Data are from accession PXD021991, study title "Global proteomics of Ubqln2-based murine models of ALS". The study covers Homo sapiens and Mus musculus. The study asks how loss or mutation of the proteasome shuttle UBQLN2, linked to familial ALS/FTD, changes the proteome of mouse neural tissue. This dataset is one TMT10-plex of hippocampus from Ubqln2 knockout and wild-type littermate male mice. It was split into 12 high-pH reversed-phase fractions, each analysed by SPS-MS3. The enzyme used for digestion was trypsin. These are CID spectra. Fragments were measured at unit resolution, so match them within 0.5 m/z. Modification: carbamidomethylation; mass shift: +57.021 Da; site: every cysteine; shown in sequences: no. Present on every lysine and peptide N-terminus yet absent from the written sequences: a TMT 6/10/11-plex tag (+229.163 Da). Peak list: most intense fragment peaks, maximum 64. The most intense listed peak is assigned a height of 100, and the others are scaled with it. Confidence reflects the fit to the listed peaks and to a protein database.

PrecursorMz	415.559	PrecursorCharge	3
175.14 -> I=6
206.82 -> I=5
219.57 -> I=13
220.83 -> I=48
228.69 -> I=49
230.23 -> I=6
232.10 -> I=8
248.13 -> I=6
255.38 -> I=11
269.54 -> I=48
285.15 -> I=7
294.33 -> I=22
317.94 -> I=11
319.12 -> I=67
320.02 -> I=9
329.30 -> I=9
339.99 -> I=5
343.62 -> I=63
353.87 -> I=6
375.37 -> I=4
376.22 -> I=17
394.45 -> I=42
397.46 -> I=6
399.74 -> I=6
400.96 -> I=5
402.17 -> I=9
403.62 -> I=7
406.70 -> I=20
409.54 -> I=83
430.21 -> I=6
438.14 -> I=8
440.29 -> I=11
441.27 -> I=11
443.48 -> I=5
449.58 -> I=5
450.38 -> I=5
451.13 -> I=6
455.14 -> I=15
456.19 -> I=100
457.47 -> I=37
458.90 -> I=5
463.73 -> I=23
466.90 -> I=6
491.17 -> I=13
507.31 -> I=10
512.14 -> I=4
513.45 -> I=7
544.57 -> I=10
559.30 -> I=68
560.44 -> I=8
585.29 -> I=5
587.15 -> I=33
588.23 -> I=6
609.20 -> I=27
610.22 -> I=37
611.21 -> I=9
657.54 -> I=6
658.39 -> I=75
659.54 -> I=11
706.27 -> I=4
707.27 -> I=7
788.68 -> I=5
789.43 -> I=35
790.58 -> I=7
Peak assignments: 175.14 (y(1)) | 232.10 (y(2)) | 319.12 (y(3)) | 456.19 (y(4)) | 228.69 (y(4)++) | 587.15 (y(5)) | 294.33 (y(5)++) | 343.62 (y(6)++) | 458.90 (y(8)++) | 329.30 (b(1)) | 430.21 (b(2)) | 559.30 (b(3)) | 658.39 (b(4)) | 789.43 (b(5)) | 463.73 (b(6)++) | 507.31 (b(7)++) | 219.57 (y(4)-H2O++) | 402.17 (a(2)) | 409.54 (p-H2O+++) | 560.44 (b(3) iso1) | 588.23 (y(5) iso1) | 659.54 (b(4) iso1) | 790.58 (b(5) iso1)
Likeliest peptide: VTEVMHSGR - very high, 99%
Elemental formula: C49[13C]4H90N15[15N]O16S
Share of listed intensity explained: 58%
Bond coverage: 8 of 8
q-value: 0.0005
Stretches of unproven order: none